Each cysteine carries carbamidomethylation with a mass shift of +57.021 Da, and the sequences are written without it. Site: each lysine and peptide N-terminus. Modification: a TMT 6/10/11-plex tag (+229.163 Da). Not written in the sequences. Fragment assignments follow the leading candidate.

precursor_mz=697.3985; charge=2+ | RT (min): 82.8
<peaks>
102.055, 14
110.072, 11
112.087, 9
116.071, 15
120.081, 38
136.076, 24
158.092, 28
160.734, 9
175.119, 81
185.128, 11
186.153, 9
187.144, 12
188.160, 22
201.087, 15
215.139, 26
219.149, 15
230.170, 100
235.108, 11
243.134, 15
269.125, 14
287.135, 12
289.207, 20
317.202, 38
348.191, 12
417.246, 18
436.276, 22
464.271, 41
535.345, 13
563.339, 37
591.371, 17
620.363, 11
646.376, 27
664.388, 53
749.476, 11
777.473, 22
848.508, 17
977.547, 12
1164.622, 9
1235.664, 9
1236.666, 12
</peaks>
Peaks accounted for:
175.119 → y1
417.246 → y3
317.202 → b1
464.271 → b2
563.339 → b3
664.388 → b4
777.473 → b5
848.508 → b6
977.547 → b7
158.092 → y1-17
287.135 → y2-17
646.376 → b4-18
289.207 → a1
436.276 → a2
535.345 → a3
749.476 → a5
185.128 → internal IA
187.144 → internal TI-28
201.087 → internal AE
215.139 → internal TI
243.134 → internal EL
348.191 → internal FVT
102.055 → immonium E
112.087 → immonium R-17
120.081 → immonium F
230.170 → cleaved tag
Proposed sequence: SFVTIAELER
ID confidence: confident, 99%
PTMs: only the fixed ones; Theoretical neutral mass: 1392.7816 Da; Precursor error: +0.6 ppm; Intensity explained: 79%; Bond coverage: 8 of 9; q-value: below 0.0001; Measured neutral mass: 1392.782 Da

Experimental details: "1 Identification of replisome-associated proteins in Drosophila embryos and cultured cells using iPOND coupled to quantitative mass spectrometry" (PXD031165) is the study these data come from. Species sampled: Drosophila melanogaster. Recorded for this sample: material: whole embryos; time: 3-5 h after egg laying (post-MZT); extract: iPOND streptavidin pull-down of EdU-labelled nascent chromatin; multiplexed conditions: EdU pulse and thymidine chase replicates. Protein cleavage by trypsin. Ion dissociation was performed by HCD.